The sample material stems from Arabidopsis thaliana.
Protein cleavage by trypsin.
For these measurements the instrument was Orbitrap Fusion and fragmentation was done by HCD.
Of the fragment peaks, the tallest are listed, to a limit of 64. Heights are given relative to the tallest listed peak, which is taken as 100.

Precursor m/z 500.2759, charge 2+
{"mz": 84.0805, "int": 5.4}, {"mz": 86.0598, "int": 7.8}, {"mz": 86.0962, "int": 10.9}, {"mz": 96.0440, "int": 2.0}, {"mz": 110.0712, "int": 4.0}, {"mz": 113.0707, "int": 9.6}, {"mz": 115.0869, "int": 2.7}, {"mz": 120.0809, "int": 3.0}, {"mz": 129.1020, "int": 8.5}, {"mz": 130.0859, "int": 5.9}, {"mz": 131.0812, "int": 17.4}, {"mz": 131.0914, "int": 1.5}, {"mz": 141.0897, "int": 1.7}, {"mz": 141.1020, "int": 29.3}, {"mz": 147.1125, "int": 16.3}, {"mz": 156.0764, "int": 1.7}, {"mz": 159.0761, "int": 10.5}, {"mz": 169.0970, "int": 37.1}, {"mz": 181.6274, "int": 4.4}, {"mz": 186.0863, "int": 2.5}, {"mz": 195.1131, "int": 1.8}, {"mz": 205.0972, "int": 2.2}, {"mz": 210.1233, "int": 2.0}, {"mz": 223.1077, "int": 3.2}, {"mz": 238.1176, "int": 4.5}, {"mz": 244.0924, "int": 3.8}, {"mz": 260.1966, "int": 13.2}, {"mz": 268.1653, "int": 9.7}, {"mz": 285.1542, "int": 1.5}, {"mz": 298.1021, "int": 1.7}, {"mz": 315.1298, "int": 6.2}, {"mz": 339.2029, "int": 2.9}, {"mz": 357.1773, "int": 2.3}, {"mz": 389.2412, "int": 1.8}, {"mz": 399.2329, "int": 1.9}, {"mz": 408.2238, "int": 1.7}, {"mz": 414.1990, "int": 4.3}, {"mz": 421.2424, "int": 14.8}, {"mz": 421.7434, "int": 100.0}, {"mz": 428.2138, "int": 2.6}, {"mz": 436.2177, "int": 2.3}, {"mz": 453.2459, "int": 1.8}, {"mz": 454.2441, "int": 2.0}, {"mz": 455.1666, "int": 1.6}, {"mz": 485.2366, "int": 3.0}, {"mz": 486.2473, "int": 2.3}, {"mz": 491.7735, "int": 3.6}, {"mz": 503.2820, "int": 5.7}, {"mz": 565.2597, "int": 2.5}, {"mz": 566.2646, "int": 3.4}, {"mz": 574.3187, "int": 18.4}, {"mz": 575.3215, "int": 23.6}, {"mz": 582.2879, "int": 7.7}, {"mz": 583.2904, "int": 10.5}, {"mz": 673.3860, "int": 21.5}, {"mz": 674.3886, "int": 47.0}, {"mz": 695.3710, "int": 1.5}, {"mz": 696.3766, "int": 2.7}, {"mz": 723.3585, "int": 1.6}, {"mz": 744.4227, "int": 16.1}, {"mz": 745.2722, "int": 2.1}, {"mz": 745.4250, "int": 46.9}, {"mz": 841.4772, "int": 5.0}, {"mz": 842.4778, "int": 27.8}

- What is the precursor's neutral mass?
  998.537 Da, found by subtracting 1.00728 from the m/z and multiplying the difference by 2.

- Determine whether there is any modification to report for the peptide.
  No modification to report.

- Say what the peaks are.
  m/z 147.1125: y1
m/z 260.1966: y2
m/z 389.2412: y3
m/z 503.2820: y4
m/z 574.3187: y5
m/z 673.3860: y6
m/z 744.4227: y7
m/z 841.4772: y8
m/z 421.2424: y8 2+
m/z 159.0761: b2
m/z 129.1020: y1-H2O
m/z 130.0859: y1-NH3
m/z 238.1176: b3-H2O
m/z 408.2238: b5-H2O
m/z 131.0812: a2
m/z 268.1653: PAV internal
m/z 285.1542: VAN internal
m/z 315.1298: ANE internal
m/z 339.2029: PAVA internal
m/z 357.1773: NEI internal
m/z 414.1990: VANE internal
m/z 428.2138: ANEI internal
m/z 453.2459: PAVAN internal
m/z 582.2879: PAVANE internal
m/z 84.0805: imm. K-NH3
m/z 86.0962: imm. L/I

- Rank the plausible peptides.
  GTPAVANEIK
Est. probability: 99%

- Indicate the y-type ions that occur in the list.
  y1, y2, y3, y4, y5, y6, y7 and y8.

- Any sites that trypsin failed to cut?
  None present.

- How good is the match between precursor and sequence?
  The theoretical value, m/z 500.2771, yields a relative error of -2.4 ppm.

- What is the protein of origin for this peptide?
  Coatomer subunit beta-1 (At4g31480, Q9SV21), residues 14 to 23; number of other genes with the same peptide: 2.